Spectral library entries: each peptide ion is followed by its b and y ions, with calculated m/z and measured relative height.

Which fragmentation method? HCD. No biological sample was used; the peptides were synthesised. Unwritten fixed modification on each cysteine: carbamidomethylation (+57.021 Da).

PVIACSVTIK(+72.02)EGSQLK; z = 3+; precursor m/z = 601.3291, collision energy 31
147.113	895	y(1)
197.128	652	b(2)
238.147	58	y(4) 2+
260.197	257	y(2)
310.213	372	b(3)
381.250	215	b(4)
388.255	214	y(3)
431.237	575	y(7) 2+
475.287	102	y(4)
487.779	209	y(8) 2+
532.309	967	y(5)
538.303	63	y(9) 2+
635.839	44	b(11) 2+
661.352	946	y(6)
727.381	37	b(7)
828.428	84	b(8)
861.468	999	y(7)
974.552	330	y(8)
1075.599	282	y(9)

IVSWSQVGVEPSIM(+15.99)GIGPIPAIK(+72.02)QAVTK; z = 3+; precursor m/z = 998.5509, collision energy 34
147.113	64	y(1)
213.160	70	b(2)
248.160	94	y(2)
300.192	50	b(3)
347.229	48	y(3)
418.266	64	y(4)
486.271	17	b(4)
514.311	336	y(9) 2+
546.325	87	y(5)
573.303	25	b(5)
647.890	28	y(12) 2+
701.362	62	b(6)
746.441	204	y(6)
800.430	100	b(7)
857.452	68	b(8)
859.525	93	y(7)
930.562	60	y(8)
955.045	51	y(18) 2+
956.520	62	b(9)
1027.615	999	y(9)
1085.563	97	b(10)
1140.699	30	y(10)
1237.751	388	y(11)
1269.647	29	b(12)
1294.773	613	y(12)
1407.857	24	y(13)
1464.878	60	y(14)
1611.914	28	y(15)

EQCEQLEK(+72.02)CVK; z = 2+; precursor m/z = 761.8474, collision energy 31
147.113	999	y(1)
246.181	342	y(2)
258.108	866	b(2)
606.328	20	y(4)
848.455	6	y(6)
1376.582	15	b(10)
1393.645	4	y(10)

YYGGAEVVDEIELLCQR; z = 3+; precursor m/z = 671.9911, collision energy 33
175.119	386	y(1)
303.178	241	y(2)
327.134	137	b(2)
463.208	908	y(3)
576.292	968	y(4)
641.257	170	b(6)
689.376	868	y(5)
740.325	282	b(7)
818.419	999	y(6)
839.393	78	b(8)
931.503	237	y(7)
954.420	107	b(9)
1060.546	140	y(8)
1083.463	176	b(10)
1175.573	216	y(9)
1274.641	80	y(10)

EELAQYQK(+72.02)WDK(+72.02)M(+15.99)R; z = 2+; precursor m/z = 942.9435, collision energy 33
175.119	297	y(1)
259.092	999	b(2)
322.154	122	y(2)
372.177	382	b(3)
443.214	150	b(4)
522.270	278	y(3)
571.272	53	b(5)
637.297	455	y(4)
734.336	67	b(6)
823.377	592	y(5)
1023.493	478	y(6)
1151.551	406	y(7)
1248.589	56	b(9)
1314.615	633	y(8)
1442.673	243	y(9)
1513.710	132	y(10)

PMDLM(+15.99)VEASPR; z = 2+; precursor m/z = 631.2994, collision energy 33
175.119	254	y(1)
229.101	308	b(2)
272.172	146	y(2)
344.127	999	b(3)
359.204	137	y(3)
403.197	33	y(7) 2+
430.241	361	y(4)
457.212	207	b(4)
559.283	492	y(5)
604.247	165	b(5)
658.352	664	y(6)
703.315	39	b(6)
805.387	471	y(7)
832.358	51	b(7)
918.471	197	y(8)
1033.498	648	y(9)
1164.539	443	y(10)

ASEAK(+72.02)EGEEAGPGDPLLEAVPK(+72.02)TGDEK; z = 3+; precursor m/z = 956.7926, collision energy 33
147.113	41	y(1)
276.155	66	y(2)
288.119	25	b(3)
359.156	42	b(4)
423.714	89	y(7) 2+
448.204	50	y(4)
549.251	171	y(5)
559.272	86	b(5)
688.315	51	b(6)
745.336	33	b(7)
749.368	33	y(6)
846.420	999	y(7)
874.379	58	b(8)
945.489	108	y(8)
1003.421	56	b(9)
1016.526	120	y(9)
1074.459	64	b(10)
1131.480	49	b(11)
1145.568	126	y(10)
1258.652	73	y(11)
1400.581	68	b(14)
1468.789	34	y(13)

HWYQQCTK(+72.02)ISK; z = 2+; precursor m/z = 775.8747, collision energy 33
147.113	474	y(1)
234.145	581	y(2)
324.146	999	b(2)
347.229	172	y(3)
487.209	191	b(3)
547.345	169	y(4)
615.267	98	b(4)
648.393	158	y(5)

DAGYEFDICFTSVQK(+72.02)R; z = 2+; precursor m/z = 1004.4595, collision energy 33
175.119	559	y(1)
187.071	458	b(2)
244.093	960	b(3)
375.235	343	y(2)
407.156	380	b(4)
503.294	670	y(3)
536.199	336	b(5)
602.362	255	y(4)
683.267	124	b(6)
689.394	739	y(5)
790.442	907	y(6)
798.294	170	b(7)
911.378	48	b(8)
937.510	999	y(7)

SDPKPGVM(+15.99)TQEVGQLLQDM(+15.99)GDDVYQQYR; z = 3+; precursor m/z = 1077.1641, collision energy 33
175.119	935	y(1)
338.182	615	y(2)
466.241	601	y(3)
594.299	496	y(4)
757.363	858	y(5)
856.431	266	y(6)
971.458	610	y(7)
1086.485	305	y(8)
1143.506	999	y(9)
1186.541	305	b(11)
1290.542	470	y(10)
1405.569	556	y(11)
1533.627	461	y(12)
1646.712	239	y(13)